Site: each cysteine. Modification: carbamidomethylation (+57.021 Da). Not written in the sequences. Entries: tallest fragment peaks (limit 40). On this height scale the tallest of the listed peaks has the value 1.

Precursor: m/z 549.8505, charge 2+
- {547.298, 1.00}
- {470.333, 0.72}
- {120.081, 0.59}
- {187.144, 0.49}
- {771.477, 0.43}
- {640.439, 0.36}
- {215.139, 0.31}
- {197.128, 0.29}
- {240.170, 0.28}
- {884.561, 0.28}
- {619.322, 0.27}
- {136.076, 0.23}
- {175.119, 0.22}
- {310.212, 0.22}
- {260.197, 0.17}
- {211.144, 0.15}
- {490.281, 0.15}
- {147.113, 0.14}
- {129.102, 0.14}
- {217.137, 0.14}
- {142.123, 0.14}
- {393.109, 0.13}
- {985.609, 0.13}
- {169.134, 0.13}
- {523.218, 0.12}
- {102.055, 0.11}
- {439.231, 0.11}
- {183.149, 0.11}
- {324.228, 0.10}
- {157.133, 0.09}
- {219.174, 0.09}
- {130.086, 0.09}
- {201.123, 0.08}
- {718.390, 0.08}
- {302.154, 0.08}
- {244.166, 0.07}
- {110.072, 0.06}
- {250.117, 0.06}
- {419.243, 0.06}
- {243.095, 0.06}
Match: ITLMGIPILK
ID confidence: near certain
Competing matches: none
Molecular formula: C52H95N11O12S | Theoretical neutral mass: 1097.6882 Da | Mass error: -1.6 ppm | Bonds covered: 7 of 9 | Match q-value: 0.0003 | Source protein: Agrin (agrn, A0A8M9PKT2) | Residues: 1786-1795 | Species: Danio rerio | Observed mass: 1097.686 Da | Residues whose order the peaks leave open: G5-I6, P7-I8
Explained peaks: {"129.102": "y(1)-H2O", "130.086": "y(1)-NH3", "147.113": "y(1)", "183.149": "internal-IP-CO", "187.144": "a(2)", "197.128": "b(2)-H2O", "211.144": "internal-IP", "215.139": "b(2)", "260.197": "y(2)", "302.154": "internal-LMG", "310.212": "b(3)-H2O", "324.228": "internal-IPI", "470.333": "y(4)", "640.439": "y(6)", "771.477": "y(7)", "884.561": "y(8)", "985.609": "y(9)"}

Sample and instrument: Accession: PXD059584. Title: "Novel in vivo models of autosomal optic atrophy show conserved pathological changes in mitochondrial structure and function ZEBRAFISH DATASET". The sample material stems from Danio rerio. Experimental condition: material: larval heads. The protease here was trypsin. The mass spectrometer was Q Exactive. Where isotope peaks gave a fragment's charge, it was converted to its singly charged m/z.